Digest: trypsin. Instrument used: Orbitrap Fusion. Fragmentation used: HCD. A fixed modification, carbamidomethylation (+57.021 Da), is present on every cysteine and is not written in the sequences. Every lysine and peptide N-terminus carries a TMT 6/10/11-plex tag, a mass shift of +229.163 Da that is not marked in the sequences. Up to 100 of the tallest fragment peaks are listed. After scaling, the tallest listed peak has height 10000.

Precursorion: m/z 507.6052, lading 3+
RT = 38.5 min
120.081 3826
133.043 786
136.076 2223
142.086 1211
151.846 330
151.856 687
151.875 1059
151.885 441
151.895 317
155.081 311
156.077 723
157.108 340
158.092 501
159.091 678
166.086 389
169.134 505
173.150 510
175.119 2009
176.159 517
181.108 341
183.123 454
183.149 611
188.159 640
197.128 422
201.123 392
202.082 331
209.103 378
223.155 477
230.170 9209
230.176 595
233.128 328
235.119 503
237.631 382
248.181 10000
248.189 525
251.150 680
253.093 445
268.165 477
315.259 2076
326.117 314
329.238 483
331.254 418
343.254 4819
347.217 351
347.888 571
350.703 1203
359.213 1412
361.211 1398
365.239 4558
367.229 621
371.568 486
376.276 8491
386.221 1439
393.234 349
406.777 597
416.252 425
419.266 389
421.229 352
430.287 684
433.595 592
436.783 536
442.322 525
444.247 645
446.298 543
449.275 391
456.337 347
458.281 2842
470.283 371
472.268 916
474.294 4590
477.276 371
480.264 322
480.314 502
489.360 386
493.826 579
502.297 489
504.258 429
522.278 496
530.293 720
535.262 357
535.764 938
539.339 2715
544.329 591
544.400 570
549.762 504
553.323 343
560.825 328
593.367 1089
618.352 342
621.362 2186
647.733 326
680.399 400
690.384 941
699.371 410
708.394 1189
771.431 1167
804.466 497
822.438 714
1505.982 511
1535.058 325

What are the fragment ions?
tag ion = 230.170; y1 = 376.276; b1 = 343.254; b2 = 474.294; imm(F) = 120.081; y2 = 539.339; imm(Y) = 136.076; b3 = 621.362; a1 = 315.259; b4 = 708.394; a3 = 593.367; b4-18 = 690.384; imm(C(cam)) = 133.043; b5 = 822.438; a2 = 446.298; y3 = 699.371; a4 = 680.399

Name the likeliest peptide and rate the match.
LMFSNCYK [99%]

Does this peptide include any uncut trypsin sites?
No missed sites.

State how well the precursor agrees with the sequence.
m/z calculated: 507.6050. Resulting error: +0.3 ppm.

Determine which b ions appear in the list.
b1, b2, b3, b4 and b5.

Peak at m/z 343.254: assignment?
Assignment for m/z 343.254: b1, i.e. the first residue (L), charge 1+.